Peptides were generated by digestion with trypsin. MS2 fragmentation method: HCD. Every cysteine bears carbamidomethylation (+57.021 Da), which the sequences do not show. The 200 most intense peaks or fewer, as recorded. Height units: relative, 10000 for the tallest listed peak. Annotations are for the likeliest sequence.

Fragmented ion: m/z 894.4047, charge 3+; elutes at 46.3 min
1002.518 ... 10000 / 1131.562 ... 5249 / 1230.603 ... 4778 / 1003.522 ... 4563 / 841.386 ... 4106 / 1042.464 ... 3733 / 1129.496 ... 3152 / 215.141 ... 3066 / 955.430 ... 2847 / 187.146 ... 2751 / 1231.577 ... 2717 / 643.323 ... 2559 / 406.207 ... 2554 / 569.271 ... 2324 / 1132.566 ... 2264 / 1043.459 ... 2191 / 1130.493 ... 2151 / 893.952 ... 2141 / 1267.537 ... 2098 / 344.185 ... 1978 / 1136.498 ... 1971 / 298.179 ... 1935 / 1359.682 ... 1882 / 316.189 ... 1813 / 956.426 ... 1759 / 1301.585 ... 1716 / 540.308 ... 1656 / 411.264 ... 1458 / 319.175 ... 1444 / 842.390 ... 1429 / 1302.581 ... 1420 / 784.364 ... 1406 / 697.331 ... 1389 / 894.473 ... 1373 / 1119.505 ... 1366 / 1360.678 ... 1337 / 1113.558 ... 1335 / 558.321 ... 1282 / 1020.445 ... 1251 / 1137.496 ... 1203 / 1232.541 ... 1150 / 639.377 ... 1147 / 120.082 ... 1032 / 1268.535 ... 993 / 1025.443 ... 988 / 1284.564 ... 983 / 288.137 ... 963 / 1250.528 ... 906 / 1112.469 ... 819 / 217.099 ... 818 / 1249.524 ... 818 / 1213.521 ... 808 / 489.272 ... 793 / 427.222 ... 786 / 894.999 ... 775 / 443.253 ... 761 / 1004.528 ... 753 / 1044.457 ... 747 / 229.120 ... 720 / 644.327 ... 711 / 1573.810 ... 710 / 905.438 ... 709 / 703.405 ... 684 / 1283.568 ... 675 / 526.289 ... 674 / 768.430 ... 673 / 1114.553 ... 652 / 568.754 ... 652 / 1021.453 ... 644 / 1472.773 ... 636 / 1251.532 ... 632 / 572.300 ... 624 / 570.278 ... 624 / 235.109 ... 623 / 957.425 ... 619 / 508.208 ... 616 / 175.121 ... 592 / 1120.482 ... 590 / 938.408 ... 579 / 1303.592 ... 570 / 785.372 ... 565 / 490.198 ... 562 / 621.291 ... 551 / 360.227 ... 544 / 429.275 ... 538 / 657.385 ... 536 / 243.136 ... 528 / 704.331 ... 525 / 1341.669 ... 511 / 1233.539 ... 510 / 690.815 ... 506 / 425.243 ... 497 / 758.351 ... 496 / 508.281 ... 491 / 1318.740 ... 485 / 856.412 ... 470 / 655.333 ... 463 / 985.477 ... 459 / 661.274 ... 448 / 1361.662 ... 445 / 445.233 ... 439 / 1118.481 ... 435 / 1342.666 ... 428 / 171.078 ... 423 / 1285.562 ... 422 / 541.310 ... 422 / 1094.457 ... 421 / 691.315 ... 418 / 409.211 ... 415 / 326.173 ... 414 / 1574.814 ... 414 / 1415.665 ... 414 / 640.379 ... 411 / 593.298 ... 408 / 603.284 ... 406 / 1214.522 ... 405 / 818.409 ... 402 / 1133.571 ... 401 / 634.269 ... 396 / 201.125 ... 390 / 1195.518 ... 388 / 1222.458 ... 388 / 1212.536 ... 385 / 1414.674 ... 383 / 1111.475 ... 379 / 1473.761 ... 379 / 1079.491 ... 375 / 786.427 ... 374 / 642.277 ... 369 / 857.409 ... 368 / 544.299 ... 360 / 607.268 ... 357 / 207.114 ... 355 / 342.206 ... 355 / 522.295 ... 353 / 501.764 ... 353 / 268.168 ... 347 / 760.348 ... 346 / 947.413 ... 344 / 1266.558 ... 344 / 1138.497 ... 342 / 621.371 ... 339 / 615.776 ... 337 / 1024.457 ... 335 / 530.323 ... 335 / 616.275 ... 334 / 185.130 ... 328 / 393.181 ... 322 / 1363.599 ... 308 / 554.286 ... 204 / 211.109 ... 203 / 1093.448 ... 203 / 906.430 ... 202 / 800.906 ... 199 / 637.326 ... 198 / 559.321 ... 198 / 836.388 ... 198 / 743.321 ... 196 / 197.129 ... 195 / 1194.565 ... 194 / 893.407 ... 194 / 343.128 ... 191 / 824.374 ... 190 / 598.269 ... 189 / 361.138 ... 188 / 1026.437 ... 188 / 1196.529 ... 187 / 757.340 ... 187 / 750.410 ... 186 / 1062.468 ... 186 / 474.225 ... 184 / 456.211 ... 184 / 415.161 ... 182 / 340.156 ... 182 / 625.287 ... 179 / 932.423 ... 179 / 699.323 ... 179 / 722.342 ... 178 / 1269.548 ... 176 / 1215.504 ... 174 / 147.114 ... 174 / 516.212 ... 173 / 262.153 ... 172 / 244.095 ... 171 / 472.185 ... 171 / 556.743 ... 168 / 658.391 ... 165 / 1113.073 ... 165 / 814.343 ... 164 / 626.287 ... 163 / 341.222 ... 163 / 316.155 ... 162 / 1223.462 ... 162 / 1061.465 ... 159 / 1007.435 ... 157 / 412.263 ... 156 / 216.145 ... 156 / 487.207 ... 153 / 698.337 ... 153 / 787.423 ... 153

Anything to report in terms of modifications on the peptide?
No.

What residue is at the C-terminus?
Arginine (R)

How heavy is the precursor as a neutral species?
2680.192 Da. Working: subtract the proton mass 1.00728 from the m/z, then multiply by 3.

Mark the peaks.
[(841.386, "y8+"), (1042.464, "y10+"), (1129.496, "y11+"), (955.430, "y9+"), (406.207, "y4+"), (569.271, "y5+"), (1043.459, "y10+ M+1"), (1130.493, "y11+ M+1"), (1267.537, "b13+"), (1136.498, "b12+"), (956.426, "y9+ M+1"), (1301.585, "y13+"), (319.175, "y3+"), (842.390, "y8+ M+1"), (1302.581, "y13+ M+1"), (784.364, "y7+"), (697.331, "y6+"), (1137.496, "b12+ M+1"), (120.082, "Imm-F"), (1268.535, "b13+ M+1"), (1025.443, "y10-NH3+"), (1284.564, "y13-NH3+"), (288.137, "b3-H2O+"), (1250.528, "b13-H2O+ M+1"), (1112.469, "y11-NH3+"), (217.099, "b2-H2O+"), (1249.524, "b13-H2O+"), (1213.521, "y12-NH3+"), (1044.457, "y10+ M+2"), (1283.568, "y13-H2O+"), (1251.532, "b13-H2O+ M+2"), (570.278, "y5+ M+1"), (235.109, "b2+"), (957.425, "y9+ M+2"), (508.208, "b5+"), (175.121, "y1+"), (938.408, "y9-NH3+"), (1303.592, "y13+ M+2"), (785.372, "y7+ M+1"), (490.198, "b5-H2O+"), (621.291, "b6+"), (704.331, "b7-H2O+"), (1118.481, "b12-H2O+"), (1285.562, "y13-NH3+ M+1"), (1415.665, "y14+ M+1"), (593.298, "a6+"), (603.284, "b6-H2O+"), (1214.522, "y12-NH3+ M+1"), (1212.536, "y12-H2O+"), (1414.674, "y14+"), (1111.475, "y11-H2O+"), (607.268, "y12-NH3++"), (207.114, "a2+"), (947.413, "b10-NH3+"), (1138.497, "b12+ M+2"), (615.776, "y12++"), (1024.457, "y10-H2O+"), (616.275, "y12++ M+1"), (393.181, "b4+"), (1363.599, "b14-NH3+"), (836.388, "b8+"), (361.138, "SASD internal"), (1062.468, "b11-H2O+ M+1"), (699.323, "y14-NH3++"), (722.342, "b7+"), (1269.548, "b13+ M+2"), (262.153, "y2+"), (244.095, "GAD internal"), (556.743, "y11-NH3++"), (316.155, "SDL internal"), (1061.465, "b11-H2O+"), (698.337, "y6+ M+1")]

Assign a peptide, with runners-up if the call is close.
* FSASDLTNGADGMLATSSNGSQYSGSR - confident, 99%

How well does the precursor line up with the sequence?
That is an error of +9.4 ppm, since the calculated m/z is 894.3963.

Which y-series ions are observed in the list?
y1, y2, y3, y4, y5, y6, y7, y8, y9, y10, y11, y12, y13 and y14.